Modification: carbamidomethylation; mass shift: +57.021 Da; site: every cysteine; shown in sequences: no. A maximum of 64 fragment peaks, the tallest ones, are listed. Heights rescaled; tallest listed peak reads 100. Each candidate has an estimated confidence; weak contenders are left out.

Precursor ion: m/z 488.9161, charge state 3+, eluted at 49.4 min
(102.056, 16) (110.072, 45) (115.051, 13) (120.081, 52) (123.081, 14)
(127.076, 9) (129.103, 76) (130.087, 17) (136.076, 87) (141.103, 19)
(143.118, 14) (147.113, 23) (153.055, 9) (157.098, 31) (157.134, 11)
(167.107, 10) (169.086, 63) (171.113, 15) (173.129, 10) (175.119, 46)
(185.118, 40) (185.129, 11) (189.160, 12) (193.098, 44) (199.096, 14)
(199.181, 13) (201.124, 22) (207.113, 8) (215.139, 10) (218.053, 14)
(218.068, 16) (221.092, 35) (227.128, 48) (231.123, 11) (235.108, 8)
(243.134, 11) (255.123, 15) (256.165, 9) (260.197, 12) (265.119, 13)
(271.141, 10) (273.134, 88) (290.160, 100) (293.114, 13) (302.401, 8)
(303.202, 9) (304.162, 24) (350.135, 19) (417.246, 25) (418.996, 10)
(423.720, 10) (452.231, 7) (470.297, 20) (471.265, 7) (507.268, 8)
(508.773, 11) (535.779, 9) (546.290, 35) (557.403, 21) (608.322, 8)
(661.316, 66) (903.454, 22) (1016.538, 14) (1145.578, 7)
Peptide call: VGYELK[GG]DEIER [near certain]
PTMs: a diglycine remnant of ubiquitin on K6; Formula: C63H101N17O23; Mass error: +0.6 ppm; Cleavages seen: 9 of 10; Organism: Homo sapiens; Measured neutral mass: 1463.726 Da
Assigned peaks:
102.056: imm(E)
129.103: a2
136.076: imm(Y)
157.098: b2
175.119: y1
304.162: y2
350.135: internal GYE
417.246: y3
452.231: y6++
508.773: y7++
546.290: y4
661.316: y5
903.454: y6
1016.538: y7
1145.578: y8

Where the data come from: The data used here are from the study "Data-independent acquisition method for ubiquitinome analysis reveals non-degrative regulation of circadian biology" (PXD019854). Species of origin: Homo sapiens. Experimental condition: strain: U2OS; material: cells; treatment: MG132 (proteasome inhibitor); dose: 10 µM; time: 4 h; medium: DMEM with 10% fetal bovine serum; extract: diGly (K-ε-GG) antibody enrichment; fraction: pool P2. Protein digestion was performed with trypsin. Spectra were recorded on Q Exactive using HCD fragmentation.